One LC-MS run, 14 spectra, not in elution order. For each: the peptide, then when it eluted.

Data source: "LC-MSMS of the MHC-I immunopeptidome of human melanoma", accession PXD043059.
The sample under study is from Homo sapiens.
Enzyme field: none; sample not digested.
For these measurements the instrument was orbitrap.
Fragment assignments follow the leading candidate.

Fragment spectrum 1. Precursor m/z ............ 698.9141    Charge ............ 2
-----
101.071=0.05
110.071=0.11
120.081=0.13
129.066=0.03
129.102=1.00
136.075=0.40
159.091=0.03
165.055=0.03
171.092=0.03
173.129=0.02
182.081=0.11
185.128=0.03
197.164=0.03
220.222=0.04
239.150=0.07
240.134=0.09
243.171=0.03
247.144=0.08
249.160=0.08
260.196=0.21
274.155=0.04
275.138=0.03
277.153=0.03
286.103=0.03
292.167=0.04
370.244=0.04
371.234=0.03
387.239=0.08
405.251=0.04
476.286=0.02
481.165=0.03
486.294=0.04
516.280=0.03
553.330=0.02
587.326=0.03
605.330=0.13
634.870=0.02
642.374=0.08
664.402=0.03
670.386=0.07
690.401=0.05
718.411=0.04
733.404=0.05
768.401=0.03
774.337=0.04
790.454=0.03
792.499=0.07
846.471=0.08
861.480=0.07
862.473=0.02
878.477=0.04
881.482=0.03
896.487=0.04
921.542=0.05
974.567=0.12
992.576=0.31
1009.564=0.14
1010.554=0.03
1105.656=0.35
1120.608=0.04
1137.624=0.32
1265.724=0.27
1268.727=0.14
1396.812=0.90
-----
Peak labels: 1396.812 [precursor], 136.075 [Imm-Y], 1105.656 [y9], 1137.624 [b9], 992.576 [y8], 1265.724 [b10], 260.196 [y2], 1009.564 [b8], 1268.727 [y10], 605.330 [b5], 974.567 [y8-H2O], 249.160 [int YL-CO], 387.239 [b3-H2O], 792.499 [y6], 921.542 [y7], 690.401 [precursor-NH3(2+)], 101.071 [Imm-Q], 878.477 [b7-H2O], 1120.608 [b9-NH3], 405.251 [b3], 292.167 [b2], 896.487 [b7], 370.244 [y3-H2O], 274.155 [b2-H2O], 664.402 [y5], 243.171 [y2-NH3], 371.234 [y3-NH3], 587.326 [b5-H2O], 277.153 [int YL], 275.138 [b2-NH3], 185.128 [int LA], 553.330 [y9(2+)], 634.870 [y10(2+)], 476.286 [b4]
Putative peptide: KYLAEKYLQKL (confidence 99%)
Recorded at 62.8 min

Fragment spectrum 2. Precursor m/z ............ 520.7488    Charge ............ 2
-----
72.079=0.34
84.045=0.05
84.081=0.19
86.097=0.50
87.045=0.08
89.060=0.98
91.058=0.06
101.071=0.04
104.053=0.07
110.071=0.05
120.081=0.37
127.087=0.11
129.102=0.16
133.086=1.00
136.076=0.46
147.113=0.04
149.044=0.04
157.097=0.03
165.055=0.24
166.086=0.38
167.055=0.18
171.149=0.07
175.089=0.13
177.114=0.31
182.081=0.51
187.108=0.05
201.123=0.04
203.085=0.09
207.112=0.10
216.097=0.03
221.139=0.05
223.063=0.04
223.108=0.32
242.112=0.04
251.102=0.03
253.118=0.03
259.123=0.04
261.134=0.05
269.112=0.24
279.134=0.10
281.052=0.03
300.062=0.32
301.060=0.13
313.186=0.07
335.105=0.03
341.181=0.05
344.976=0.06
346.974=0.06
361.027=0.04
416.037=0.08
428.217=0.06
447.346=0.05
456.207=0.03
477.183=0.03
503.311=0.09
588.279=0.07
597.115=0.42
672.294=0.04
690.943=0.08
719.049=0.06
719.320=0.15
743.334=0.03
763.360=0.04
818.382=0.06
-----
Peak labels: 166.086 [y1], 120.081 [Imm-F], 72.079 [Imm-V], 223.108 [y2], 84.081 [Imm-K-NH3], 719.320 [b6], 588.279 [b5], 104.053 [Imm-M], 818.382 [b7], 84.045 [Imm-E-H2O], 101.071 [Imm-Q]
Putative peptide: KQAMEMVGF (confidence 99%)
Recorded at 73.2 min

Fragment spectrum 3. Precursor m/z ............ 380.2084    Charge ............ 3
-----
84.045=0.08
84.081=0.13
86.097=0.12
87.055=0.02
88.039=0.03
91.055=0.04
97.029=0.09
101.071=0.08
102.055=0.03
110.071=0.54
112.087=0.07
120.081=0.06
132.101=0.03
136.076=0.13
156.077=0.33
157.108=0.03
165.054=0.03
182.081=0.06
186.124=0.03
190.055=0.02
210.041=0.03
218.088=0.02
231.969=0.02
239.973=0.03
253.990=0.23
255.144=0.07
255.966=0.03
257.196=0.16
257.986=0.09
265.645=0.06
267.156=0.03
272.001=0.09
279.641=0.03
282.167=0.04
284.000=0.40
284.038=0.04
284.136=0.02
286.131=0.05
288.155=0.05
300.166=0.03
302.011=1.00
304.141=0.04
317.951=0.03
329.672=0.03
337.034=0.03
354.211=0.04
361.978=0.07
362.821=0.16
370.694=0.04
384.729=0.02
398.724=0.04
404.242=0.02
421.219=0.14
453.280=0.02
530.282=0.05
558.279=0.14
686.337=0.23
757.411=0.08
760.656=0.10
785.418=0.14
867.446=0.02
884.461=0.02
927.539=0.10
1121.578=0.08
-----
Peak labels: 110.071 [Imm-H], 156.077 [y1], 686.337 [b5], 558.279 [b4], 421.219 [b3], 136.076 [Imm-Y], 84.045 [Imm-Q-NH3], 101.071 [Imm-Q], 255.144 [y2], 112.087 [Imm-R-NH3], 530.282 [a4], 354.211 [y3], 279.641 [b4(2+)], 867.446 [b7-NH3], 884.461 [b7], 453.280 [y4]
Putative peptide: RTYHQVVVH (confidence 99%)
Recorded at 25.6 min

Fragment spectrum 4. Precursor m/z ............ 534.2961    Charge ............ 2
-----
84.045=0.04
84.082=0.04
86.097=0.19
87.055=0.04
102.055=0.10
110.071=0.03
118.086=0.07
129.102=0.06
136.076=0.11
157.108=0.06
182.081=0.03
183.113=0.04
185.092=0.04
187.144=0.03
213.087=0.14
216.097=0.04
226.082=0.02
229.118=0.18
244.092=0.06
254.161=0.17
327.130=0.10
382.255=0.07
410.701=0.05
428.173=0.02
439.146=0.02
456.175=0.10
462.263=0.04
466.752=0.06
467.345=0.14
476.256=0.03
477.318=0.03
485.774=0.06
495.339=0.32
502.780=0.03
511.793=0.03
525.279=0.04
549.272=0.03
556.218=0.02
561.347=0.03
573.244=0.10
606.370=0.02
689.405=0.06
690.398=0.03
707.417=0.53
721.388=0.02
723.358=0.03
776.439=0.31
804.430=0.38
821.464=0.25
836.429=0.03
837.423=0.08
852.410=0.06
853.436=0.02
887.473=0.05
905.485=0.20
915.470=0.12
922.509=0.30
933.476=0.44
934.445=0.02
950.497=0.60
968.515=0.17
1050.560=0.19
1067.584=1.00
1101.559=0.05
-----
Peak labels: 1067.584 [precursor], 950.497 [b8], 707.417 [b6], 933.476 [b8-NH3], 804.430 [b7-NH3], 495.339 [b4], 922.509 [a8], 821.464 [b7], 86.097 [Imm-L/I], 229.118 [y2-H2O], 254.161 [b2], 467.345 [a4], 213.087 [int PD], 102.055 [Imm-E], 327.130 [int PDN], 456.175 [int PDNE], 382.255 [b3], 118.086 [y1], 466.752 [b8-H2O(2+)], 244.092 [int NE], 689.405 [b6-H2O], 84.045 [Imm-E-H2O], 84.082 [Imm-K-NH3], 216.097 [int NE-CO], 185.092 [int PD-CO], 87.055 [Imm-N], 690.398 [b6-NH3], 556.218 [y5-NH3], 226.082 [int NE-H2O]
Putative peptide: RPKLPDNEV (confidence 99%)
Recorded at 39.5 min

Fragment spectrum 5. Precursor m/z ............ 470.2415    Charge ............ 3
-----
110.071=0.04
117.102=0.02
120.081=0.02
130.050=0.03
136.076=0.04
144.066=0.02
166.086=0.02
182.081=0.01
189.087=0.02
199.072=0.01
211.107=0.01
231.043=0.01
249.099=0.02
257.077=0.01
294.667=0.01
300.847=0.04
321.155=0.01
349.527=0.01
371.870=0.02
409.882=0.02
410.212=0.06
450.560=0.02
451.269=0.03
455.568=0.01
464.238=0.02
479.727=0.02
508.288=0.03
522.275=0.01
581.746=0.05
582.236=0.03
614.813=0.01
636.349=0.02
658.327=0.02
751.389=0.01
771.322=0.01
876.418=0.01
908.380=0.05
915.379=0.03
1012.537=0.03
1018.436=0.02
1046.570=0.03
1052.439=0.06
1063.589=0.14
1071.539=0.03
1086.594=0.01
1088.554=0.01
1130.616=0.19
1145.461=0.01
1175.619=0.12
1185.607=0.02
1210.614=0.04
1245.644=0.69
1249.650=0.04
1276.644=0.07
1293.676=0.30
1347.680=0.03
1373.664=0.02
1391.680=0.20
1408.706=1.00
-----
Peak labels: 1408.706 [precursor], 1293.676 [y9], 1063.589 [y7], 1175.619 [y8-NH3], 1276.644 [y9-NH3], 136.076 [Imm-Y], 1210.614 [b9-NH3], 110.071 [Imm-H], 451.269 [y3], 1046.570 [y7-NH3], 1071.539 [b8], 464.238 [precursor-H2O(3+)], 189.087 [a2], 658.327 [b5], 479.727 [b7(2+)], 751.389 [y5], 199.072 [b2-H2O], 182.081 [y1], 321.155 [y2-NH3], 294.667 [y4(2+)]
Putative peptide: DTERRYHLRY (confidence 99%)
Recorded at 34.9 min

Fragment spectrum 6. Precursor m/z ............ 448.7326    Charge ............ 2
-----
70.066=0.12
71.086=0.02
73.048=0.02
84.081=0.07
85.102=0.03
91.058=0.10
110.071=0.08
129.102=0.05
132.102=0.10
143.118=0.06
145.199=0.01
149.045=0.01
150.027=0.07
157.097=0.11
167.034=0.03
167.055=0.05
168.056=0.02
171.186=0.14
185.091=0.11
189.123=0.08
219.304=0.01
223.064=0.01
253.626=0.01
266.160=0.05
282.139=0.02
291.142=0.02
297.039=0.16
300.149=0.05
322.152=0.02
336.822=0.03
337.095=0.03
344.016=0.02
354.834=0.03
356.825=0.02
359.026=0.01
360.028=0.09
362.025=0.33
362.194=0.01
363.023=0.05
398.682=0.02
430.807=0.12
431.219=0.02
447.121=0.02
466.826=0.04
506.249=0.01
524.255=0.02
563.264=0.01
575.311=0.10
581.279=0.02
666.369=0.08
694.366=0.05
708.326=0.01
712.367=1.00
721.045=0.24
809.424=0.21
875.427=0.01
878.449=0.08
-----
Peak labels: 712.367 [y7], 809.424 [y8], 70.066 [Imm-P], 185.091 [b2], 157.097 [a2], 575.311 [y6], 132.102 [y1], 110.071 [Imm-H], 189.123 [y2], 84.081 [Imm-K-NH3], 694.366 [y7-H2O], 266.160 [int HK], 322.152 [b3]
Putative peptide: SPHKNGSGL (confidence 98%)
Recorded at 13.8 min

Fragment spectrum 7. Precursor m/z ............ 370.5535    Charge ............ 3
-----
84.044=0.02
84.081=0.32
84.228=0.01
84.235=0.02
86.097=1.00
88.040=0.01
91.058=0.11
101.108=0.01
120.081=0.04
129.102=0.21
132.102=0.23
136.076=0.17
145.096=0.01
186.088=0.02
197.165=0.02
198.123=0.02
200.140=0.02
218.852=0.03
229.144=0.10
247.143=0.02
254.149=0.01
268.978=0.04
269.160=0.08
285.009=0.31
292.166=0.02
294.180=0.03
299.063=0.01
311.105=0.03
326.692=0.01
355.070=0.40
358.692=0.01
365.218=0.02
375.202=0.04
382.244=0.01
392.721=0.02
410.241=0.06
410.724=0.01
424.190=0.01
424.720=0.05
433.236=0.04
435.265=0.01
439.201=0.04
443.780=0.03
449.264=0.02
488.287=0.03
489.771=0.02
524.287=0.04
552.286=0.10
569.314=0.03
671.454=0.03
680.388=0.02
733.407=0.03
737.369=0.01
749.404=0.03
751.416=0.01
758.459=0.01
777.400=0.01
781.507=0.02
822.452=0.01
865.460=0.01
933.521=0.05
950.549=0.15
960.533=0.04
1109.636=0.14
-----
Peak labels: 86.097 [Imm-L/I], 84.081 [Imm-K-NH3], 132.102 [y1], 136.076 [Imm-Y], 1109.636 [precursor], 552.286 [b4], 424.720 [b7-NH3(2+)], 375.202 [b3-CH4SO], 524.287 [a4], 439.201 [b3], 960.533 [b8-H2O], 433.236 [b7(2+)], 488.287 [b4-CH4SO], 733.407 [b6-H2O], 292.166 [b2], 489.771 [b8(2+)], 101.108 [a1], 424.190 [int YM[+15.9949]L], 865.460 [b7], 751.416 [b6]
Putative peptide: KYM[+15.9949]LKANLI (confidence 90%)
Recorded at 60.8 min

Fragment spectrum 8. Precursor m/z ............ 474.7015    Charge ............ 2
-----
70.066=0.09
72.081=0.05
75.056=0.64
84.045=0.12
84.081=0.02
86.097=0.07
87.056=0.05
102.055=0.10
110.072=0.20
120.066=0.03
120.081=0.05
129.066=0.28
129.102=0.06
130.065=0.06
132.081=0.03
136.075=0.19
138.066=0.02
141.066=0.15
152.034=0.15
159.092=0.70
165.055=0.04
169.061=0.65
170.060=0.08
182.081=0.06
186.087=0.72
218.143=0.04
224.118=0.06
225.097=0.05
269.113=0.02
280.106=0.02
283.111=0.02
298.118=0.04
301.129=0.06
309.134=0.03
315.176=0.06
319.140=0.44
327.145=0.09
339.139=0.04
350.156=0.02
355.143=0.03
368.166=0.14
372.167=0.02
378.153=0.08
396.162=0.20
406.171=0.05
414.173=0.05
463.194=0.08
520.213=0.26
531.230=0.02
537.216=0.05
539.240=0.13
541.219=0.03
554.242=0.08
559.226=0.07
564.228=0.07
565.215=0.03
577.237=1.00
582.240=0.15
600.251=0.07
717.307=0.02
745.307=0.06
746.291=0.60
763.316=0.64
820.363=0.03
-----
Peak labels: 577.237 [y6], 186.087 [b2], 159.092 [Imm-W], 169.061 [b2-NH3], 763.316 [y7], 319.140 [y2], 520.213 [y5], 110.072 [Imm-H], 136.075 [Imm-Y], 84.045 [Imm-Q-NH3], 463.194 [y4], 559.226 [y6-H2O], 182.081 [y1], 301.129 [y2-H2O], 745.307 [y7-H2O], 406.171 [y3], 225.097 [int SH], 339.139 [int GGSH], 355.143 [b3-NH3], 372.167 [b3]
Putative peptide: GQWGGGSHY (confidence 99%)
Recorded at 38.9 min

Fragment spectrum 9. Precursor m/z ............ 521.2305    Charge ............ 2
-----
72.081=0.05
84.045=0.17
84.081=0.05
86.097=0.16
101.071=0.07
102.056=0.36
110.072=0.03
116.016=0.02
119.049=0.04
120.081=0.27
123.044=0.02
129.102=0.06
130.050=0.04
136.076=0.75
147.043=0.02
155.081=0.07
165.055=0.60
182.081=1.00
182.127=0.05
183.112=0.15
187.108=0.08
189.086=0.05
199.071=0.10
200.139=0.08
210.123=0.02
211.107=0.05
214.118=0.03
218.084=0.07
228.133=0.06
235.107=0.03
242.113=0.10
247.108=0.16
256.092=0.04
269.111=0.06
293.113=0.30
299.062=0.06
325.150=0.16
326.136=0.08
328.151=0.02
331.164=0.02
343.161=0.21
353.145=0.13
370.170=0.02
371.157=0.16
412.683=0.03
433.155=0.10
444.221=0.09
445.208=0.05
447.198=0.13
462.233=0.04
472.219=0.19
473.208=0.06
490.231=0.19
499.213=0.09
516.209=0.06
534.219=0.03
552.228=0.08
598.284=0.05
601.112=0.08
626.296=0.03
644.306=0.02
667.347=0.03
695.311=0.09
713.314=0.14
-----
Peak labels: 182.081 [y1], 136.076 [Imm-Y], 102.056 [Imm-E], 293.113 [y2-H2O], 120.081 [Imm-F], 343.161 [b3], 490.231 [b4], 472.219 [b4-H2O], 84.045 [Imm-E-H2O], 371.157 [int PGSE], 325.150 [b3-H2O], 242.113 [int PGS], 552.228 [y5], 326.136 [b3-NH3], 200.139 [a2], 155.081 [int PG], 101.071 [a1], 228.133 [b2], 473.208 [b4-NH3], 72.081 [Imm-V], 211.107 [b2-NH3], 462.233 [a4], 534.219 [y5-H2O], 626.296 [b6-H2O], 210.123 [b2-H2O], 644.306 [b6]
Putative peptide: QVDFPGSEY (confidence 98%)
Recorded at 71.2 min

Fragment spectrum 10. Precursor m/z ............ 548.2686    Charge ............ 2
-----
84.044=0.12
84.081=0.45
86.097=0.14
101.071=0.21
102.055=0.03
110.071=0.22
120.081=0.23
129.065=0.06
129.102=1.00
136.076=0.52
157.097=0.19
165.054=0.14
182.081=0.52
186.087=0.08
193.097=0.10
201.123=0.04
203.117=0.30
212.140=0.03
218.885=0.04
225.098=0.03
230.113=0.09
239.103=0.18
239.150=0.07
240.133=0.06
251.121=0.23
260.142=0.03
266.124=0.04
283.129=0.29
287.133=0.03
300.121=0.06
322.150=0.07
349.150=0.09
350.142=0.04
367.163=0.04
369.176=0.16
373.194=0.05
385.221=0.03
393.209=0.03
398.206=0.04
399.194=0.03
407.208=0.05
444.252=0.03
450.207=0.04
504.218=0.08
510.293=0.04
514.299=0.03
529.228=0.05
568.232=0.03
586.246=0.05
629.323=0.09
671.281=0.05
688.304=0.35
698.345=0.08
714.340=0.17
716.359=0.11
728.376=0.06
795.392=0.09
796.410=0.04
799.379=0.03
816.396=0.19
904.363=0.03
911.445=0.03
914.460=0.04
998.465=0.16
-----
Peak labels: 182.081 [y1], 136.076 [Imm-Y], 84.081 [Imm-K-NH3], 283.129 [y2], 101.071 [Imm-Q], 157.097 [a2], 714.340 [b7], 84.044 [Imm-Q-NH3], 795.392 [b8-H2O], 300.121 [b3], 586.246 [b6], 407.208 [b8(2+)], 510.293 [y4], 914.460 [b9], 398.206 [b8-H2O(2+)], 911.445 [y8], 568.232 [b6-H2O], 287.133 [int GTQ]
Putative peptide: PSDGTQKVTY (confidence 99%)
Recorded at 35.3 min

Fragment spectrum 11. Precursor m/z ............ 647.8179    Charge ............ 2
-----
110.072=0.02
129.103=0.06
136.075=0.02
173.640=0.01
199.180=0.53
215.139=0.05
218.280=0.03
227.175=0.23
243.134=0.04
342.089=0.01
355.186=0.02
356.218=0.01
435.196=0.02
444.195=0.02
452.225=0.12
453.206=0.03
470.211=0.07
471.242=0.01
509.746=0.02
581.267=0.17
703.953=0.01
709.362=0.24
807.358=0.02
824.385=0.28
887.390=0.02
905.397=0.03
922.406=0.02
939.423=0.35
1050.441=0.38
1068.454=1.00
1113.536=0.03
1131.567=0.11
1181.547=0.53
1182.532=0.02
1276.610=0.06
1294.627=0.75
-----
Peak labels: 1068.454 [y8], 1294.627 [precursor], 1181.547 [y9], 199.180 [a2], 1050.441 [y8-H2O], 939.423 [y7], 824.385 [y6], 709.362 [y5], 227.175 [b2], 581.267 [y4], 452.225 [y3], 470.211 [y7(2+)], 215.139 [int LE-CO], 243.134 [int LE], 1113.536 [b9], 435.196 [y3-NH3], 807.358 [y6-NH3], 355.186 [y5(2+)], 136.075 [Imm-Y], 922.406 [y7-NH3], 356.218 [b3], 471.242 [b4]
Putative peptide: LLEDDKENRY (confidence 99%)
Recorded at 39.1 min

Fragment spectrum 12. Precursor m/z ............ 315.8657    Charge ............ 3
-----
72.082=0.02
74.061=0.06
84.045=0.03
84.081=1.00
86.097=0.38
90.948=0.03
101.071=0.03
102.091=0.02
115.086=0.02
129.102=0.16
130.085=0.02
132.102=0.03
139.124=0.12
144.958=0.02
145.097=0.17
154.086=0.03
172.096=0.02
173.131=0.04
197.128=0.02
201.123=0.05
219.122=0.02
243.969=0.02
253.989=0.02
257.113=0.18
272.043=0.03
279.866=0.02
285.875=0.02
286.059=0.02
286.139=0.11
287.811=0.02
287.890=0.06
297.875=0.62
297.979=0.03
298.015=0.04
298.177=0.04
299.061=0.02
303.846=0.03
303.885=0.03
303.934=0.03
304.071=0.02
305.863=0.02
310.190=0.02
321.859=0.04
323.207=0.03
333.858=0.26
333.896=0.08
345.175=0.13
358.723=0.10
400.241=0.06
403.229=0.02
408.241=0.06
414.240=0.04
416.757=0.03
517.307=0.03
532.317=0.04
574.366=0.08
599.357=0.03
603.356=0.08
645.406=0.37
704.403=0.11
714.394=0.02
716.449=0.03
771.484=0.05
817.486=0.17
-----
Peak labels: 84.081 [Imm-K-NH3], 86.097 [Imm-L/I], 645.406 [y6], 817.486 [y8], 358.723 [y7(2+)], 574.366 [y5], 400.241 [y8-H2O(2+)], 74.061 [Imm-T], 201.123 [y2-H2O], 323.207 [y6(2+)], 132.102 [y1], 599.357 [b6], 716.449 [y7], 310.190 [precursor-NH3(3+)]
Putative peptide: KTAAARKSL (confidence 99%)
Recorded at 14.2 min

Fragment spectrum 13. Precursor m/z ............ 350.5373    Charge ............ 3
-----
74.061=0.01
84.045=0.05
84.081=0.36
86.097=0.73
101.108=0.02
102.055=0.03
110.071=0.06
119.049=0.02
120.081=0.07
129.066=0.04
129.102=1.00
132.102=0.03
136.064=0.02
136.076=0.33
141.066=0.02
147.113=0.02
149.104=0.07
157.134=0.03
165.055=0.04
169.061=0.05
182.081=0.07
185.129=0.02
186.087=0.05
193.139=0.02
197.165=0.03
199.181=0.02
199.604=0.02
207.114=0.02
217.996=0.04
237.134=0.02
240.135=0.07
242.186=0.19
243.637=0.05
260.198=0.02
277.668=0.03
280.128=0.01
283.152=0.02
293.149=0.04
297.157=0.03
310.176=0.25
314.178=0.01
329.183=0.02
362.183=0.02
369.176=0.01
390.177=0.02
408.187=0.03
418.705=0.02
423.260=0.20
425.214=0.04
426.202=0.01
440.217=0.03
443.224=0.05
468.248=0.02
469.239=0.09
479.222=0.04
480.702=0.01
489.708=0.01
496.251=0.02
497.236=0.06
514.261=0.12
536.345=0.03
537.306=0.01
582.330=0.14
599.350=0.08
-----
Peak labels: 86.097 [Imm-L/I], 84.081 [Imm-K-NH3], 136.076 [Imm-Y], 310.176 [y2], 423.260 [y3], 242.186 [int LK], 514.261 [b5], 182.081 [y1], 497.236 [b5-NH3], 84.045 [Imm-E-H2O], 443.224 [b4], 169.061 [b2-NH3], 186.087 [b2], 425.214 [b4-H2O], 293.149 [y2-NH3], 102.055 [Imm-E], 536.345 [y4], 157.134 [int AL-CO], 297.157 [b3-NH3], 329.183 [int KEA], 185.129 [int AL], 101.108 [Imm-K], 496.251 [b5-H2O], 426.202 [b4-NH3]
Putative peptide: GQKEALLKY (confidence 99%)
Recorded at 47.3 min

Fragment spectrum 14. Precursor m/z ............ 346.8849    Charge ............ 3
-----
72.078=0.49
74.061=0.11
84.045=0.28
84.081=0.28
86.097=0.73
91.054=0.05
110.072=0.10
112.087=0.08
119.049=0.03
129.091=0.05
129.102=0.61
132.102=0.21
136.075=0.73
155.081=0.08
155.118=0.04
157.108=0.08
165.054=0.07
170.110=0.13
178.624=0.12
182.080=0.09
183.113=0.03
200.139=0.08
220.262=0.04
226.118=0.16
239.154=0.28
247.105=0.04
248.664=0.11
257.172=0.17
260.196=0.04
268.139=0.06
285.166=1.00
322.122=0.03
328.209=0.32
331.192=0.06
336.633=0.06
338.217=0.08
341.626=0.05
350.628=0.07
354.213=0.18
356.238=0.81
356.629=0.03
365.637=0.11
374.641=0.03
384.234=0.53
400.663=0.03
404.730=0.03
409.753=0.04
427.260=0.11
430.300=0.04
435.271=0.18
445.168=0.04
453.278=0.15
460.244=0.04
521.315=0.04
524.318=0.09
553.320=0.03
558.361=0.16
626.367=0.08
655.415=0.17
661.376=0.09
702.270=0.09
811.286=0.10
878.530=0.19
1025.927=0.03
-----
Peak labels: 285.166 [b2], 356.238 [a3], 86.097 [Imm-L/I], 384.234 [b3], 72.078 [Imm-V], 328.209 [y7(2+)], 84.081 [Imm-K-NH3], 84.045 [Imm-Q-NH3], 132.102 [y1], 354.213 [int PGAK], 655.415 [y7], 257.172 [a2], 226.118 [int PGA], 558.361 [y6], 453.278 [int PGAKV], 524.318 [int PGAKVA], 155.081 [int PG], 112.087 [Imm-R-NH3], 200.139 [int AK], 268.139 [b2-NH3], 430.300 [y4], 409.753 [b8-H2O(2+)]
Putative peptide: RQVPGAKVAL (confidence 99%)
Recorded at 46.2 min